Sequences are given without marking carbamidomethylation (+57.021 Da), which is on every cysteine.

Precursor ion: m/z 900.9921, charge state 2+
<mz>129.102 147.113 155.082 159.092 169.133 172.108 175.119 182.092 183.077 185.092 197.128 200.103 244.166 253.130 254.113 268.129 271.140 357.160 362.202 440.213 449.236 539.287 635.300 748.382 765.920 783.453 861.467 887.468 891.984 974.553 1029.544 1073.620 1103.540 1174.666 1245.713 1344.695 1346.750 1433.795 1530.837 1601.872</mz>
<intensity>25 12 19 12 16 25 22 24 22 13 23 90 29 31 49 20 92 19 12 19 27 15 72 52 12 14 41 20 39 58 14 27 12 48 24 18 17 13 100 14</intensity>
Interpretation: QAAPSTATVLLLGESGTGK (99%)
Modifications: none; Chemical formula: C77H133N21O28; Precursor error: +3.7 ppm; Bond coverage: 14 of 18; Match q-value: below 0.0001; Species: Myxococcus xanthus; Measured neutral mass: 1799.970 Da; Order not fixed by the main ion series: Q1-A2, G13-E14, G16-G18
Identified fragments: 1530.837 [y16] | 271.140 [b3] | 200.103 [b2] | 635.300 [y7] | 974.553 [y10] | 748.382 [y8] | 254.113 [b3-NH3] | 1174.666 [y12] | 861.467 [y9] | 891.984 [precursor-H2O^2+] | 253.130 [b3-H2O] | 1073.620 [y11] | 449.236 [y5] | 129.102 [y1-H2O] | 172.108 [a2] | 1245.713 [y13] | 182.092 [b2-H2O] | 183.077 [b2-NH3] | 1346.750 [y14] | 1601.872 [y17] | 185.092 [internal-PS] | 1433.795 [y15] | 362.202 [y4] | 147.113 [y1] | 765.920 [y16^2+]

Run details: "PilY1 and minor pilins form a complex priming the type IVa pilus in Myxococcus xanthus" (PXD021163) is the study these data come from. The sample was sourced from Myxococcus xanthus DK 1622. Cleavage enzyme: trypsin. Instrument for these spectra: Q Exactive.